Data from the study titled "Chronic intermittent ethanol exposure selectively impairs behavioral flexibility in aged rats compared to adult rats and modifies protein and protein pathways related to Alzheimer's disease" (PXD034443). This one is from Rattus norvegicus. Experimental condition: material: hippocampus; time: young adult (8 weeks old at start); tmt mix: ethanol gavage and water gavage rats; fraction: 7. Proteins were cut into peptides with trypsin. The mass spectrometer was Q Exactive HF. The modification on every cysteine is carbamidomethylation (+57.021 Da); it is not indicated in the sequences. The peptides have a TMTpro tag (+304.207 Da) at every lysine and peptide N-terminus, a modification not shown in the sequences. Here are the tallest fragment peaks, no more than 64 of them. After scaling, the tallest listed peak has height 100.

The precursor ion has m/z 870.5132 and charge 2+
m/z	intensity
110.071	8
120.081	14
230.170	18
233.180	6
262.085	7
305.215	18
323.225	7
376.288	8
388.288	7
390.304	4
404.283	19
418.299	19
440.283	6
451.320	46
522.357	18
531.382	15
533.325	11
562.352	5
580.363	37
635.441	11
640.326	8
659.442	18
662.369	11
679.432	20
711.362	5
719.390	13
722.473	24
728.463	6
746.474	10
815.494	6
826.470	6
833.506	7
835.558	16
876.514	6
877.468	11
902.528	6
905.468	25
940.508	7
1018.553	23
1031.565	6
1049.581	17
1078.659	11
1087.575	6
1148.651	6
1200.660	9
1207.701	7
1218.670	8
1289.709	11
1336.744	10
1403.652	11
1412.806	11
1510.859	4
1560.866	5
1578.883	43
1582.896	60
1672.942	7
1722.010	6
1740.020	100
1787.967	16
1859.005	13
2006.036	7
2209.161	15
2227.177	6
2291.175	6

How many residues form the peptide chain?
Peptide length = 10 residues.

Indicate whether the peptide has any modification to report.
Nope.

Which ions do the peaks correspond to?
305.215 -> cleaved tag; 376.288 -> a1; 404.283 -> b1; 451.320 -> y1; 522.357 -> y2; 533.325 -> b2; 635.441 -> y3; 662.369 -> b3; 719.390 -> b4; 722.473 -> y4; 835.558 -> y5; 877.468 -> a5; 905.468 -> b5; 1018.553 -> b6; 1078.659 -> y7; 1087.575 -> b7-18; 1200.660 -> b8-18; 1207.701 -> y8; 1218.670 -> b8; 1289.709 -> b9; 1336.744 -> y9; 1740.020 -> precursor

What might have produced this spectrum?
VEEGWLSLAK
Estimated probability: 0.99

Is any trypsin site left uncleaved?
It has none.